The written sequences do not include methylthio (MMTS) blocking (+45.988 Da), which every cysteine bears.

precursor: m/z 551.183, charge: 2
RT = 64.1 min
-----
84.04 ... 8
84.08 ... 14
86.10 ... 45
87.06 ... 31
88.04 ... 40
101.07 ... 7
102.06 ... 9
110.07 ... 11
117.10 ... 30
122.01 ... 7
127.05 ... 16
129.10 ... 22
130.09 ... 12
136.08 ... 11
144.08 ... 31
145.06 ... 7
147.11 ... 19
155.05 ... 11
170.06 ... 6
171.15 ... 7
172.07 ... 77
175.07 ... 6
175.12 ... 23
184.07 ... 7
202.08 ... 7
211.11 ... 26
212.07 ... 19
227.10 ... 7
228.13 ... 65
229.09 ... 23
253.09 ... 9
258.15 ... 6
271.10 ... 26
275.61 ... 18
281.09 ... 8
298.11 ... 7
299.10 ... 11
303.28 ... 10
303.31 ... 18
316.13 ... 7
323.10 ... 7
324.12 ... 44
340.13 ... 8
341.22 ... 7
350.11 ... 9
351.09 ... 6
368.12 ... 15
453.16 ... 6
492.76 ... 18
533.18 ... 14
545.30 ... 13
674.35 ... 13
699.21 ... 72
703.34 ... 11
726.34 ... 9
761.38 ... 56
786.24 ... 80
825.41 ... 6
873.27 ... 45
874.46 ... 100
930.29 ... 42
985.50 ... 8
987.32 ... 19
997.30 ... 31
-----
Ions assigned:
- 175.12: y1
- 324.12: y2
- 453.16: y3
- 699.21: y5
- 350.11: y5^2
- 786.24: y6
- 873.27: y7
- 930.29: y8
- 987.32: y9
- 172.07: b2
- 229.09: b3
- 316.13: b4
- 533.18: y4-17
- 155.05: b2-17
- 212.07: b3-17
- 298.11: b4-18
- 299.10: b4-17
- 87.06: a1
- 144.08: a2
- 127.05: internal GS-18
- 145.06: internal GS
- 175.07: internal SS
- 184.07: internal GGS-18
- 202.08: internal GGS
- 227.10: internal PE
- 84.04: immonium E-18
- 102.06: immonium E
What it could be:
- NGGSSCPECR | 0.99
Share of listed intensity explained: 47%; Protein: E3 ubiquitin-protein ligase TRIM21 (Trim21, Q62191); Precursor neutral mass: 1100.351 Da

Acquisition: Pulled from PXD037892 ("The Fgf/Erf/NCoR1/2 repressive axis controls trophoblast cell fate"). Sample species: Mus musculus. The digest was prepared with trypsin. Note that fragmentation was by HCD.